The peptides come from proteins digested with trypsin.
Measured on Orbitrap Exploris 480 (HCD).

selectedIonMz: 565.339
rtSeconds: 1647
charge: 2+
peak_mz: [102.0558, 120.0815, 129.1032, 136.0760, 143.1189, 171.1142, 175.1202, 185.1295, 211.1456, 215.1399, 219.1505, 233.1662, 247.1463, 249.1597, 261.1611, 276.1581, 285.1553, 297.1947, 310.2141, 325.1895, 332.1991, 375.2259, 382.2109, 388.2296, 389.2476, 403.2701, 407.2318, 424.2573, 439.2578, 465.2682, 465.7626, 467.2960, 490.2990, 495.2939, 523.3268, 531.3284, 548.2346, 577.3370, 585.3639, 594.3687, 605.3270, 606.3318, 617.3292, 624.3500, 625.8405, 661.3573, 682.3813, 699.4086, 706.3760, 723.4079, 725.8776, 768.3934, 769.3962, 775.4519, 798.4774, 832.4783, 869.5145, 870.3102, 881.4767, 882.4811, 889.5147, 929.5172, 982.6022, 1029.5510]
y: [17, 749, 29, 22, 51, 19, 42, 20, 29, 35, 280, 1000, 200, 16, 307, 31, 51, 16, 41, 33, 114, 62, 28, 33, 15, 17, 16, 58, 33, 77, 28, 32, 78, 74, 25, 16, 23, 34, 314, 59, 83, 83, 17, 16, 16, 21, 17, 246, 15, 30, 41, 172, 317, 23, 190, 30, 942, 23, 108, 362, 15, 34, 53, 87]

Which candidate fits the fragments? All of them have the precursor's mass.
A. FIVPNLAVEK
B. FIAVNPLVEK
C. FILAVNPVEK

FIAVNPLVEK, choice B. Ion matches (b and y): 5 for A, 9 for B and 5 for C.

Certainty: almost certain, 99%
Annotation: 276.1581 y2+ | 375.2259 y3+ | 585.3639 y5+ | 699.4086 y6+ | 798.4774 y7+ | 869.5145 y8+ | 982.6022 y9+ | 261.1611 b2+ | 332.1991 b3+ | 129.1032 y1-H2O+ | 682.3813 y6-NH3+ | 624.3500 b6-H2O+ | 233.1662 a2+ | 143.1189 internal AV-CO | 171.1142 internal AV | 185.1295 internal IA | 211.1456 internal PL | 285.1553 internal AVN | 310.2141 internal PLV | 325.1895 internal NPL | 382.2109 internal AVNP | 424.2573 internal VNPL | 439.2578 internal PLVE | 102.0558 imm(E) | 120.0815 imm(F)
Further peaks fit a co-eluting peptide: VFIYDTTLR, charge 2, m/z 564.32; its peaks: 175.1202 y1+ | 247.1463 b2+ | 490.2990 y4+ | 605.3270 y5+ | 768.3934 y6+ | 881.4767 y7+